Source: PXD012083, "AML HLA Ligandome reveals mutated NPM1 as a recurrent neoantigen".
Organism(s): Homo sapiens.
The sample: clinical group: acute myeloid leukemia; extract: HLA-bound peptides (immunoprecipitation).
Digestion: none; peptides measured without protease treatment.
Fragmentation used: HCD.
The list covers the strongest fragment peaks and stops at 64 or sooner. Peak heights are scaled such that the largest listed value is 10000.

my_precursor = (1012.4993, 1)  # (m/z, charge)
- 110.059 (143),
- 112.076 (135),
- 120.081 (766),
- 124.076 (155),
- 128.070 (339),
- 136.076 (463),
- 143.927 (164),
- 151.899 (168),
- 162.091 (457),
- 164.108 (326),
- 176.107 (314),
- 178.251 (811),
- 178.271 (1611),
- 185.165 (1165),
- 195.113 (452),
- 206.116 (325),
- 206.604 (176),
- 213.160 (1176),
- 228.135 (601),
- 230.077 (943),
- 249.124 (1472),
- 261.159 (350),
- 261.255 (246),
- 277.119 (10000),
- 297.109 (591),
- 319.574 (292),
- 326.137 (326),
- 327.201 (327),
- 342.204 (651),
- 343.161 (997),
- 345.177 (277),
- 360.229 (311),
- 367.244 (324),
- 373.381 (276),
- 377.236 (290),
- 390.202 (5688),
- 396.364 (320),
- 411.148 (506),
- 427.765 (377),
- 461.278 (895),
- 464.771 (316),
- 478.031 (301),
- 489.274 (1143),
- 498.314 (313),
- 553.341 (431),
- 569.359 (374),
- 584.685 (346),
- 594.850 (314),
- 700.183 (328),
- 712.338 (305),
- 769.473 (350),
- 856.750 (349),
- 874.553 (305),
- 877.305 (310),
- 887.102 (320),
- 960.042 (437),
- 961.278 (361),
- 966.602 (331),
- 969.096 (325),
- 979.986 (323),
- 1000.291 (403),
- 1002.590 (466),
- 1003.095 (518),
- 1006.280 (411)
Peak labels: y(2)+ = 297.109, y(3)+ = 411.148, b(2)+ = 277.119, b(3)+ = 390.202, b(4)+ = 489.274, a(2)+ = 249.124, a(4)+ = 461.278, int IV-CO = 185.165, int IV = 213.160, int LN = 228.135, int ND = 230.077, int VLN = 327.201, int EIV = 342.204, int LND = 343.161, immonium F = 120.081, immonium Y = 136.076
Interpretation: FEIVLNDY [98%]
Monoisotopic mass: 1011.4913 Da
Share of listed intensity explained: 61%
Protein's organism: Homo sapiens
Stretches of unproven order: F1-E2, D7-Y8